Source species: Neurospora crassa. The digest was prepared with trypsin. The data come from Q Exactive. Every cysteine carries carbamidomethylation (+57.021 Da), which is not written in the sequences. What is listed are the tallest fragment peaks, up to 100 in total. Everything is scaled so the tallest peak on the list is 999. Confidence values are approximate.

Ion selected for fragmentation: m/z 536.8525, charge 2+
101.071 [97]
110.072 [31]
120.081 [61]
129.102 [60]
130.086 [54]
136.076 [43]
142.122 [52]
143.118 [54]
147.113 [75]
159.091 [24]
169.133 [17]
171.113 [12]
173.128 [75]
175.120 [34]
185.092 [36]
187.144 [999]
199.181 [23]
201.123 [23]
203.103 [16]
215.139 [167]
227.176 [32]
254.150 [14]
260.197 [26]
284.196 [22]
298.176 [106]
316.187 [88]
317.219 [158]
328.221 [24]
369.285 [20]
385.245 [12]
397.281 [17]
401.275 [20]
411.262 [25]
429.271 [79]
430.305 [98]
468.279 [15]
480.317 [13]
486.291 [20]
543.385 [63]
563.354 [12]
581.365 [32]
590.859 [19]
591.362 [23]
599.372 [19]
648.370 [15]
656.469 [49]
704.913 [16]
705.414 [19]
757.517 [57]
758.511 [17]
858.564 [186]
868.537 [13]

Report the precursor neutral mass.
1071.690 Da, i.e. (m/z − 1.00728) × 2.

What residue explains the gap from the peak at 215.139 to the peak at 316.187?
For a gap of 101.048, the match is threonine (T), with residue mass 101.048.

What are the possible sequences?
TITTLLIGLK (99%)

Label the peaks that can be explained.
a2+ = 187.144; y8+ = 858.564; b2+ = 215.139; y3+ = 317.219; b3-H2O+ = 298.176; y4+ = 430.305; b3+ = 316.187; int(ITTL) = 429.271; y1+ = 147.113; y5+ = 543.385; y1-H2O+ = 129.102; y7+ = 757.517; y1-NH3+ = 130.086; int(IG-CO) = 143.118; y6+ = 656.469; int(TT-H2O) = 185.092; int(LL) = 227.176; y2+ = 260.197; int(TLL) = 328.221; int(LL-CO) = 199.181; int(LIG) = 284.196; int(LLIG) = 397.281; int(TT) = 203.103; int(IG) = 171.113

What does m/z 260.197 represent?
The ion y2+ gives the peak at m/z 260.197; it corresponds to the last 2 residues (LK), charge 1+.

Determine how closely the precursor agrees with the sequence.
That is an error of +0.1 ppm, since the calculated m/z is 536.8524.